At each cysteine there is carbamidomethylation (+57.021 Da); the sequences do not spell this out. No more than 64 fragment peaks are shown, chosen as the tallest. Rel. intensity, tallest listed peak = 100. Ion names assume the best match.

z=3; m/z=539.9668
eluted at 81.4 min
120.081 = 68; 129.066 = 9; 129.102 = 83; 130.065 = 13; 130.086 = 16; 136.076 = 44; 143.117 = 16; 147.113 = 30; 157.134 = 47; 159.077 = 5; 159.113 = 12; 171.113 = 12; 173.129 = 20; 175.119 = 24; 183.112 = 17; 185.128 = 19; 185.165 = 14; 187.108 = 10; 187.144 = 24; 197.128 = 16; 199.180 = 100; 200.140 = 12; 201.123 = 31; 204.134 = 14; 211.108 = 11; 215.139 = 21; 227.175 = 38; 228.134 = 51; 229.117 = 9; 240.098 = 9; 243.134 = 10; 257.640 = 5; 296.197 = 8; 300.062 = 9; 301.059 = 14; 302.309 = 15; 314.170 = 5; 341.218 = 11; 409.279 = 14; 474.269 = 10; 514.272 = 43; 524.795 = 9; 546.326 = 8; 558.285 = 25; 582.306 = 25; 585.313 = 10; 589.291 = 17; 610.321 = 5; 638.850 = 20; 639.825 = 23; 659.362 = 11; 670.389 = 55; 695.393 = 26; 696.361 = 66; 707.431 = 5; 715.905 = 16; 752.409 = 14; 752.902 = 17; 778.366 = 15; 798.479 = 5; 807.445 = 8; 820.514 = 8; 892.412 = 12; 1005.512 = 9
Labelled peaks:
147.113,y1 +K
204.134,y2 +G
778.366,y8
892.412,y9 +N
589.291,y12 2+ +TAI
696.361,y14 2+ +LT
752.902,y15 2+ +I
227.175,b2 +LI
129.102,y1-H2O
130.086,y1-NH3
187.108,y2-NH3
199.180,a2
Call: LILTTAINPTPAGEGK with a sodium ion in place of a proton (+21.982 Da) (unlocalised) (0.90)
Neutral mass: 1616.879 Da

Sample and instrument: Proteolytic enzyme: trypsin.